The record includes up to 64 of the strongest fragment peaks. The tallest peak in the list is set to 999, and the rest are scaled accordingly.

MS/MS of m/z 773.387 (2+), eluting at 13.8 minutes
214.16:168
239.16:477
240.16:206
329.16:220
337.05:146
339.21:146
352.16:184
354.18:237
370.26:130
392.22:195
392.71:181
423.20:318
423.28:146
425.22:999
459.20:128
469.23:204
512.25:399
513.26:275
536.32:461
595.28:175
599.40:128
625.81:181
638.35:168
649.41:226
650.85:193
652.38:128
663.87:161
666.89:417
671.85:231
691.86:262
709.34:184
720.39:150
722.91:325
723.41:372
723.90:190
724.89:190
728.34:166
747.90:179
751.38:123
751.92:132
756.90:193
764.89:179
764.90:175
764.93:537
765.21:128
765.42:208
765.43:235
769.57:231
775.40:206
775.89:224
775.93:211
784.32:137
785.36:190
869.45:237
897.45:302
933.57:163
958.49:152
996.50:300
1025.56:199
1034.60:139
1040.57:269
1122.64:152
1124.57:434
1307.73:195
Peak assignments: [(425.22, "b4"), (239.16, "b2"), (536.32, "y4"), (1124.57, "b11"), (512.25, "b5"), (722.91, "y13++"), (897.45, "b9"), (354.18, "b3"), (869.45, "a9"), (649.41, "y5"), (1307.73, "y12"), (709.34, "b7-H2O"), (392.71, "b8++"), (595.28, "b6-H2O"), (933.57, "y8"), (1034.60, "y9"), (784.32, "b8")]
Peptide candidates:
  THDASTNGLINQFK [99%]
Modified residues: none
Molecular formula: C66H104N20O23
Monoisotopic mass: 1544.7583 Da
Share of listed intensity explained: 35%
Cleavages seen: 10 of 13
Protein's organism: Saccharomyces cerevisiae
Measured neutral mass: 1544.759 Da
Specificity: one end was not made by the enzyme
Order not shown by the fragments: N7-G8, Q12-K14

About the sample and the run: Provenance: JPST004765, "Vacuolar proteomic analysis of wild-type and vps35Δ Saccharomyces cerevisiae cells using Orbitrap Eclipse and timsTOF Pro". Organism of origin: Saccharomyces cerevisiae. Sample details: strain: BY4741; material: isolated vacuoles; genotype: wild type; time: stationary phase. The proteins had been digested by trypsin. Fragment masses are of low resolution, good to about 0.5 m/z.